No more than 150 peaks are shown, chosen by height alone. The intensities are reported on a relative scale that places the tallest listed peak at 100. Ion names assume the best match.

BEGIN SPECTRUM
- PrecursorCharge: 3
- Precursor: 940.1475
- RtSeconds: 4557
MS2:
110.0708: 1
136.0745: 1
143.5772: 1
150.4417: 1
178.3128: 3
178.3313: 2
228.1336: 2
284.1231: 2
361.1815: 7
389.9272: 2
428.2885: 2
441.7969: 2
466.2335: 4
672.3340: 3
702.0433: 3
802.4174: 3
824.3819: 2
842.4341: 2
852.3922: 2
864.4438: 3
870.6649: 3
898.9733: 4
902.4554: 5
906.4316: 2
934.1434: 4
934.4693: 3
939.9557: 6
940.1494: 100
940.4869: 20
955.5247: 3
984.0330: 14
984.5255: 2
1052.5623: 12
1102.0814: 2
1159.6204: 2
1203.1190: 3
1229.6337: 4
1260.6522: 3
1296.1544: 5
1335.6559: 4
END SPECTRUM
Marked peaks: precursor+++ at 940.1494 | precursor+++ M+1 at 940.4869 | y18++ at 984.0330 | y19++ at 1052.5623 | y3 at 361.1815 | y25+++ at 902.4554 | y24++ at 1296.1544 | y16++ at 898.9733 | b23++ at 1229.6337 | precursor-H2O+++ at 934.1434 | y8++ at 466.2335 | y22++ at 1203.1190 | y24+++ at 864.4438 | y17++ at 955.5247 | y12++ at 672.3340 | y7 at 802.4174 | y23++ at 1260.6522 | y15++ at 842.4341 | y20++ at 1102.0814 | b2 at 228.1336 | b8 at 852.3922 | y21++ at 1159.6204 | y2-H2O++ at 143.5772 | imm H at 110.0708
Best match: LNADSDVHGIIVQLPLSDEIGRDGER
P(correct): 0.99
Runners-up: none
Modified residues: none | Intensity explained: 84% | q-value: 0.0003 | Precursor neutral mass: 2817.421 Da | Residues whose order the peaks leave open: V12-L14, P15-D18, I20-D23, G24-R26

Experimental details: The study covers Yarrowia lipolytica and Rhodotorula toruloides. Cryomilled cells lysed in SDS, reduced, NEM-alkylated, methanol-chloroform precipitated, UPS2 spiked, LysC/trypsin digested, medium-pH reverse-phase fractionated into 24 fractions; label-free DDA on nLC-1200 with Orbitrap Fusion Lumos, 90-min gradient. Sample conditions: strain: IFO0880; material: cells; method: label-free data-dependent acquisition, Orbitrap Fusion Lumos. Proteolysis was carried out with trypsin. How were the ions fragmented? By HCD.